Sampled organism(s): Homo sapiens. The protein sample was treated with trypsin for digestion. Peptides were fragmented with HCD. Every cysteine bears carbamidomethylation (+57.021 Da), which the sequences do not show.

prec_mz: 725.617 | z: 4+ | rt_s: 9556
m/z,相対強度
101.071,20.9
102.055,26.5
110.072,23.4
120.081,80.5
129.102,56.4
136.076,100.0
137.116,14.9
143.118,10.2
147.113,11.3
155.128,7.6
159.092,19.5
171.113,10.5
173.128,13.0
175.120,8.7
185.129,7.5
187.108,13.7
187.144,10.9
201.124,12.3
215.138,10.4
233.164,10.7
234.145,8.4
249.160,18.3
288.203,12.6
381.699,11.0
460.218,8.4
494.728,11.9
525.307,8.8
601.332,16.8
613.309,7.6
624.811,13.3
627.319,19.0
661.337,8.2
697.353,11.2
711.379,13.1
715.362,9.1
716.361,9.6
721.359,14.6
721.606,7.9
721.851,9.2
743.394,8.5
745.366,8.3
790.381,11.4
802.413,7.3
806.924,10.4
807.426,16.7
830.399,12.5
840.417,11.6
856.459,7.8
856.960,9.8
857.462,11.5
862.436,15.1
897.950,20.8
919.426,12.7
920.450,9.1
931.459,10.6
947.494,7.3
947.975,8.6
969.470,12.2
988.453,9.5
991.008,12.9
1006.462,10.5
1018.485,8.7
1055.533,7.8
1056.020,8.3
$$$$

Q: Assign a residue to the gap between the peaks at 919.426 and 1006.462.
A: Difference 87.036, in line with serine (S) (residue mass 87.032).

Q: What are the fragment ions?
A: 147.113 -> y1, 234.145 -> y2, 525.307 -> y4, 711.379 -> y5, 840.417 -> y6, 969.470 -> y7, 862.436 -> y14++, 897.950 -> y15++, 947.494 -> y16++, 991.008 -> y17++, 1055.533 -> y18++, 627.319 -> b5, 790.381 -> b6, 919.426 -> b7, 460.218 -> b7++, 1006.462 -> b8, 745.366 -> b13++, 129.102 -> y1-H2O, 988.453 -> b8-H2O, 494.728 -> b8-H2O++, 187.108 -> a2, 721.359 -> parent-NH3++++, 101.071 -> imm(Q), 102.055 -> imm(E), 136.076 -> imm(Y), 159.092 -> imm(W), 721.606 -> parent-NH3++++ isotope, 721.851 -> parent-NH3++++ 2nd isotope

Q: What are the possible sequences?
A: DVRQQYESVAAKNLQEAEEWYKSK
Est. probability: 99%

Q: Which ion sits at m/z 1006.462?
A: m/z 1006.462 is due to b8, that is, the first 8 residues (DVRQQYES), charge 1+.